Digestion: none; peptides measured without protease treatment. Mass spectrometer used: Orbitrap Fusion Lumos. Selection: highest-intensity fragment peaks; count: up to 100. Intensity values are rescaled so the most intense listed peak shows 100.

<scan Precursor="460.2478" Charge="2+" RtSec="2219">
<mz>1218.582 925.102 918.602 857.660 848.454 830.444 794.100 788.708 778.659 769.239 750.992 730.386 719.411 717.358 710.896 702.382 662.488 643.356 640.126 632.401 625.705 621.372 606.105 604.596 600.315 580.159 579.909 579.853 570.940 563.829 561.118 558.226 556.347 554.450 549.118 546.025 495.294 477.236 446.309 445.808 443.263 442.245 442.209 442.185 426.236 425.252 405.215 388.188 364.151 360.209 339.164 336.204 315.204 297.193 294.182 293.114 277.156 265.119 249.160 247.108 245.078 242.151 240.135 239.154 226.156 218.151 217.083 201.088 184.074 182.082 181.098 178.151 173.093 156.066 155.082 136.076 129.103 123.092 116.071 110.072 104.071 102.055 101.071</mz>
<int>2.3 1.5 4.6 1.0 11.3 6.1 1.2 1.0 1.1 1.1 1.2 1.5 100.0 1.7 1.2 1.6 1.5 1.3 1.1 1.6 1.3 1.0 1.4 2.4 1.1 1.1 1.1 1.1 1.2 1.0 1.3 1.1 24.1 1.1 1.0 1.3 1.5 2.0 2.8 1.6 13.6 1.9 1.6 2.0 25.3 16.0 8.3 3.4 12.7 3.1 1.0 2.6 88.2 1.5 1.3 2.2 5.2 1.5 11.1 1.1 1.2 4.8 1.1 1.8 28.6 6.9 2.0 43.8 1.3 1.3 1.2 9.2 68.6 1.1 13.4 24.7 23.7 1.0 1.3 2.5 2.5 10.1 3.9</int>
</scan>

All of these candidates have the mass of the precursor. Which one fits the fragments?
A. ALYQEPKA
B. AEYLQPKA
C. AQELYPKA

B.

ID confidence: high, 99%
Marked peaks: y2 = 218.151 | y3 = 315.204 | y4 = 443.263 | y5 = 556.347 | y6 = 719.411 | y6++ = 360.209 | y7 = 848.454 | b2 = 201.088 | b3 = 364.151 | b4 = 477.236 | b7 = 830.444 | y3-H2O = 297.193 | y4-H2O = 425.252 | y4-NH3 = 426.236 | y6-NH3 = 702.382 | a2 = 173.093 | int(PK) = 226.156 | int(LQ) = 242.151 | int(YL-CO) = 249.160 | int(EY-CO) = 265.119 | int(YL) = 277.156 | int(EY) = 293.114 | int(YLQ) = 405.215 | Q immonium = 101.071 | E immonium = 102.055 | Y immonium = 136.076